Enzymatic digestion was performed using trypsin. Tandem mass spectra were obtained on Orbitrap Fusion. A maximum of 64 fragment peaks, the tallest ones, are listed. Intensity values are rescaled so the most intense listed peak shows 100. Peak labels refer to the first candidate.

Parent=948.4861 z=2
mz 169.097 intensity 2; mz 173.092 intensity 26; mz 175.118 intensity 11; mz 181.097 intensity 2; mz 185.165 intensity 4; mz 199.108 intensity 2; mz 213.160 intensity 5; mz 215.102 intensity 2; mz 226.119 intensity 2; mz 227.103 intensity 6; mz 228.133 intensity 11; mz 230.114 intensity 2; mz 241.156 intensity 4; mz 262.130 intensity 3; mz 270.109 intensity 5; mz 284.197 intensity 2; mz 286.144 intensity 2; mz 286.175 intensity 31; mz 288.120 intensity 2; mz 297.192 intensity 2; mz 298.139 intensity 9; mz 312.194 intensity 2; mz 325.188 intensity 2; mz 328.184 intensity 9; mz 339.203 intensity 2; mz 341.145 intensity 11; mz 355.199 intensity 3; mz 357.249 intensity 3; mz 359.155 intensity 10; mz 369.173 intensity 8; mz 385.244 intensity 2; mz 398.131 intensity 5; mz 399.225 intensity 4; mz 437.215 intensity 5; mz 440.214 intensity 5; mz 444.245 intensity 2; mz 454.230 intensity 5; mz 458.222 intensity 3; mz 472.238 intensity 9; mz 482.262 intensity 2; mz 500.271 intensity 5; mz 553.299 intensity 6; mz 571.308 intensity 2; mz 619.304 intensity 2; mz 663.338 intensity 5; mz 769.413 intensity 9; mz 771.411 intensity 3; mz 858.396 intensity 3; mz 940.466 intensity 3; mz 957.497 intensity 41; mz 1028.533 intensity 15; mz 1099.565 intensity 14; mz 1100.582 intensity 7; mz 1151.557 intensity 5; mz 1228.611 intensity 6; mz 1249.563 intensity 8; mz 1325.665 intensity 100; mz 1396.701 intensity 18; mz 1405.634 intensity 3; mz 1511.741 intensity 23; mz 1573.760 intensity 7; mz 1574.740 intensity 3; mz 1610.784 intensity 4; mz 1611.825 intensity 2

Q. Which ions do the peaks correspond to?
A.
m/z 169.097: int AP
m/z 173.092: b2
m/z 175.118: y1
m/z 185.165: int LV-CO
m/z 199.108: int PE-CO
m/z 213.160: int LV
m/z 215.102: int VD
m/z 227.103: int PE
m/z 284.197: int ALV
m/z 286.175: b3
m/z 298.139: int APE
m/z 328.184: int LVD
m/z 339.203: int PIQ
m/z 357.249: a4
m/z 369.173: int APEA
m/z 385.244: b4
m/z 399.225: int ALVD
m/z 458.222: int IQSE
m/z 482.262: b5-H2O
m/z 500.271: b5
m/z 553.299: b6-H2O
m/z 571.308: b6
m/z 619.304: y5
m/z 663.338: y12²⁺
m/z 940.466: y8-NH3
m/z 957.497: y8
m/z 1028.533: y9
m/z 1099.565: y10
m/z 1228.611: y11
m/z 1325.665: y12
m/z 1396.701: y13
m/z 1511.741: y14
m/z 1610.784: y15

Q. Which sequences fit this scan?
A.
1. TALVDAPEAAPIQSELDR, probability 0.99

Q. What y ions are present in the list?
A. y1, y5, y8, y9, y10, y11, y12, y13, y14 and y15.

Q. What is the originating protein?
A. Hydroxyacylglutathione hydrolase (gloB, Q5LNN5, Ruegeria pomeroyi), residues 27 to 44.

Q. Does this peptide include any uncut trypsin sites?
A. None present.

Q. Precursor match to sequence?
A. By calculation the m/z is 948.4891, which means an error of -3.1 ppm.